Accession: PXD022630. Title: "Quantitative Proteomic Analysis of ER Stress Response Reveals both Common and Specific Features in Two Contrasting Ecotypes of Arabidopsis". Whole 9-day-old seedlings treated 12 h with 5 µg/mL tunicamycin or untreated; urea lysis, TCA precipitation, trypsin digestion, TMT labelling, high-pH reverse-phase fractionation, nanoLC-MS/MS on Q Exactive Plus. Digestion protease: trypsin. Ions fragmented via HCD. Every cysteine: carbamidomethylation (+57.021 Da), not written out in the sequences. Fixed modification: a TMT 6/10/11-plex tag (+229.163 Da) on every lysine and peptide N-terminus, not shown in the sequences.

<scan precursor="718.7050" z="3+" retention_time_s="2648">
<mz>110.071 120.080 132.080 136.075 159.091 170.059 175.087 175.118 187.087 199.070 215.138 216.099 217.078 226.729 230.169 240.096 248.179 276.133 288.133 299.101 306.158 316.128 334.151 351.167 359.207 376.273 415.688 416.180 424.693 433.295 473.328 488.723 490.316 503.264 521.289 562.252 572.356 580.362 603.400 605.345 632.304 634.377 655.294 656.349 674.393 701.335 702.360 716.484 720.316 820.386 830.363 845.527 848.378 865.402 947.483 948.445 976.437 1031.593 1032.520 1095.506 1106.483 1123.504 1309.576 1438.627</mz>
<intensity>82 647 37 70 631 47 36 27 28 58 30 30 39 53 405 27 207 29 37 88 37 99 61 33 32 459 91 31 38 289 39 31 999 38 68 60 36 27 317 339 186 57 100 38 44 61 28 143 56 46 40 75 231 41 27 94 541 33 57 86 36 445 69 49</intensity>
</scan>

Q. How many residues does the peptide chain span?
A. 15 residues in total.

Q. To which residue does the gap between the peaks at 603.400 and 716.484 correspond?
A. gap=113.084; residue=leucine or isoleucine (L/I); residue mass=113.084

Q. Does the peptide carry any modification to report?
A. No modification to report.

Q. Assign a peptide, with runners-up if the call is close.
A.
1) EGSESEQFWELLGGK, near certain, 99%

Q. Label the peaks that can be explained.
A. 490.316 y3; 120.080 imm. F; 159.091 imm. W; 976.437 b7; 376.273 y1; 1123.504 b8; 230.169 intact tag; 603.400 y4; 433.295 y2; 848.378 b6; 632.304 b4; 716.484 y5; 316.128 int WE; 948.445 a7; 1095.506 a8; 845.527 y6; 1309.576 b9; 334.151 int FW; 199.070 int SE-H2O; 1438.627 b10; 820.386 a6; 830.363 b6-H2O; 217.078 int SE; 503.264 b3; 306.158 int FW-CO; 288.133 int WE-CO; 1106.483 b8-NH3; 1031.593 y7; 359.207 b1; 276.133 int QF

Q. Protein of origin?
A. Villin-4 (VLN4, O65570), residues 592 to 606 (shared; other genes: 6).

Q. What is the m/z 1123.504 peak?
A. The ion b8 accounts for m/z 1123.504: the first 8 residues (EGSESEQF), charge 1+.

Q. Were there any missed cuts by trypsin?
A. Zero missed sites.